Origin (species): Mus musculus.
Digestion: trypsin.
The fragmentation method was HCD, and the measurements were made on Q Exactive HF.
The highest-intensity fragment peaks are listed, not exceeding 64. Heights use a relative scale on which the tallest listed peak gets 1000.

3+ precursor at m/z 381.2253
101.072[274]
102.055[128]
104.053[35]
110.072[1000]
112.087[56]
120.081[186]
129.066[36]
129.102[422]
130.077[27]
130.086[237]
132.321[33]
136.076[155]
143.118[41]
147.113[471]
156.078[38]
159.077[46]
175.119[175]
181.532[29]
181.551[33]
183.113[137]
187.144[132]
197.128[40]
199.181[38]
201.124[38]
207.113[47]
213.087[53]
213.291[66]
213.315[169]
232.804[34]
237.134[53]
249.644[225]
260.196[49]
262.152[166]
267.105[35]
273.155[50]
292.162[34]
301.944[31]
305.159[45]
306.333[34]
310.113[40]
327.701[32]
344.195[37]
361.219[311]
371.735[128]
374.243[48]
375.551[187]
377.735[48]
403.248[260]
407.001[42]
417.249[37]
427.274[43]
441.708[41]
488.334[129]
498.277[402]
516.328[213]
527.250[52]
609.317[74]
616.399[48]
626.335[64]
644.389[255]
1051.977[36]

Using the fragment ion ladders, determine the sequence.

The precursor has m/z 381.2253 and charge 3+, which gives a neutral mass of 1140.654 Da.

y series, C-terminal residue first, counted from water plus a proton (19.018):
y1 175.119: +156.101 = R
y2 262.152: +87.033 = S
y3 361.219: +99.067 = V
y4 498.277: +137.058 = H
y5 626.335: +128.058 = Q
MH+ minus the last y ion: 515.33 = a stretch of undetermined residues

Stepping through the b ions from the N-terminus, beginning from a proton (1.007):
b(n) 403.248: +402.241 = a stretch of undetermined residues
b(n) 516.328: +113.080 = L/I
b(n) 644.389: +128.061 = Q

From these steps alone: <402.241>LQHVSR. Leu and Ile weigh the same, so both are written L.

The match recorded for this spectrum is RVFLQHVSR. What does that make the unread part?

402.241: RVF, 402.238 by calculation
Peptide mass: 1140.652 Da (calculated).

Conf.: 99%
Peak labels: y1+ = 175.119 | y2+ = 262.152 | y3+ = 361.219 | y4+ = 498.277 | y4++ = 249.644 | y5+ = 626.335 | b3+ = 403.248 | b4+ = 516.328 | b5+ = 644.389 | y3-NH3+ = 344.195 | y5-NH3+ = 609.317 | y5-NH3++ = 305.159 | a4+ = 488.334 | prec-NH3+++ = 375.551 | int(HV) = 237.134 | immonium Q = 101.072 | immonium H = 110.072 | immonium R-NH3 = 112.087 | immonium F = 120.081